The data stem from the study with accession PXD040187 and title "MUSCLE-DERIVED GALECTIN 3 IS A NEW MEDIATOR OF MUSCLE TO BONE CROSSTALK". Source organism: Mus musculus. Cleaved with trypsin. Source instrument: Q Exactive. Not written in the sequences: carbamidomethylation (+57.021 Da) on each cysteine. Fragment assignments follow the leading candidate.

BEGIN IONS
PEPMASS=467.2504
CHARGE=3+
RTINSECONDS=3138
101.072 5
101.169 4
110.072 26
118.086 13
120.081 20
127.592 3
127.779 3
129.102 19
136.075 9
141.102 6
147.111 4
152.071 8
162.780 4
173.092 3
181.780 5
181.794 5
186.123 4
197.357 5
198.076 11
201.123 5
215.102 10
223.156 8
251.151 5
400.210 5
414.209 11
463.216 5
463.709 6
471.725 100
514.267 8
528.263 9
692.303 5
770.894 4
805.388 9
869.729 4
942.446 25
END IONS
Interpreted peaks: y1 118.086, b2 251.151, b6²⁺ 414.209, b7 942.446, b7²⁺ 471.725, b8²⁺ 528.263, y2-NH3 215.102, b7-NH3²⁺ 463.216, a2 223.156, Imm-Q 101.072, Imm-H 110.072, Imm-Y 136.075
Proposed sequence: HLREYQDLLNV (99%)
Monoisotopic mass: 1398.7256 Da
Precursor error: +2.7 ppm
Explained intensity: 60%
Bonds covered: 5 of 10
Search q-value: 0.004
Precursor neutral mass: 1398.729 Da
Specificity: one end was not made by the enzyme
Order taken from the database: H1-L2, R3-Q6, L9-N10